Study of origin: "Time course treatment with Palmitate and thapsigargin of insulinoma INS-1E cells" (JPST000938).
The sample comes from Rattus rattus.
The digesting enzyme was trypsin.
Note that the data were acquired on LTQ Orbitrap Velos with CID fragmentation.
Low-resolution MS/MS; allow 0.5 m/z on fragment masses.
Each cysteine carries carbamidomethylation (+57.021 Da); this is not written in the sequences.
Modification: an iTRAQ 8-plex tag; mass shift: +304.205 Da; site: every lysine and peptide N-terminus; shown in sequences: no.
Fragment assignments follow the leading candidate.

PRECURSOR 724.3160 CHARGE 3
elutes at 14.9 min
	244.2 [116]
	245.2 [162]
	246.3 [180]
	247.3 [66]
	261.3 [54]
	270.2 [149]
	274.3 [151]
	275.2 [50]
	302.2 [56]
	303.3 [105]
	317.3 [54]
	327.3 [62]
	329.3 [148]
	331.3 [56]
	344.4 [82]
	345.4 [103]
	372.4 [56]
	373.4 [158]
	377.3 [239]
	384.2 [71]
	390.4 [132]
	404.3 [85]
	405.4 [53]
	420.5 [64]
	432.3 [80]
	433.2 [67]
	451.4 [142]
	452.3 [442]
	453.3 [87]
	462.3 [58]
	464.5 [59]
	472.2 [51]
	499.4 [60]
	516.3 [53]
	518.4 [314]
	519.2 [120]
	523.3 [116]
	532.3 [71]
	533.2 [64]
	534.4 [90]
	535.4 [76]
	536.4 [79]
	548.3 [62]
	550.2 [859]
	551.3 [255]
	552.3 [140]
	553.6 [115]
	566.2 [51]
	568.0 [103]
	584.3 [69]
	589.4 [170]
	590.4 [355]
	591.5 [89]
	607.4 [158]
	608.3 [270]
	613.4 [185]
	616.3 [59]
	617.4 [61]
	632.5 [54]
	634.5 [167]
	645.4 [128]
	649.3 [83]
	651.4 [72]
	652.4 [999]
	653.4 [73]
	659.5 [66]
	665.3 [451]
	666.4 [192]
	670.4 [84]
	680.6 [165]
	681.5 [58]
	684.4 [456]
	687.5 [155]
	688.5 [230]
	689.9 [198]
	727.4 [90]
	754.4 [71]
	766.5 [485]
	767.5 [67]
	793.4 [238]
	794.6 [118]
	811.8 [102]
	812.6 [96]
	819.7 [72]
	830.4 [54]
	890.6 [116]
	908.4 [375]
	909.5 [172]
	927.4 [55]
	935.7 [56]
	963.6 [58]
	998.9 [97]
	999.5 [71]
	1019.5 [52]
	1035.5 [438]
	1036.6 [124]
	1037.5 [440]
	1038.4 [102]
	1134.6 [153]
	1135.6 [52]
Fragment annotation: y2 at 246.3, y3 at 303.3, y4 at 390.4, y5 at 550.2, y6 at 665.3, y8 at 793.4, y9 at 908.4, y10 at 1037.5, b1 at 452.3, b2 at 523.3, b3 at 652.4, b5 at 766.5, b8 at 1035.5, b8++ at 518.4, b9 at 1134.6, b9++ at 568.0, b10++ at 632.5, b11++ at 689.9, b17++ at 963.6, y4-H2O at 372.4, y5-H2O at 532.3, y10-H2O at 1019.5, b3-H2O at 634.5, b1 M+1 at 453.3, y5 M+1 at 551.3, b3 M+1 at 653.4, y6 M+1 at 666.4, b5 M+1 at 767.5, y8 M+1 at 794.6, y9 M+1 at 909.5, b8 M+1 at 1036.6, y10 M+1 at 1038.4, b9 M+1 at 1135.6
Best candidate: M[Oxidation]AEGGPGDVEDAGDCSGAR - 99%
PTMs: oxidation on M1
Mass error: +2.4 ppm
Share of listed intensity explained: 52%
Cleavages seen: 13 of 18
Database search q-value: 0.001
Stretches of unproven order: P6-D8, A12-G13, A18-R19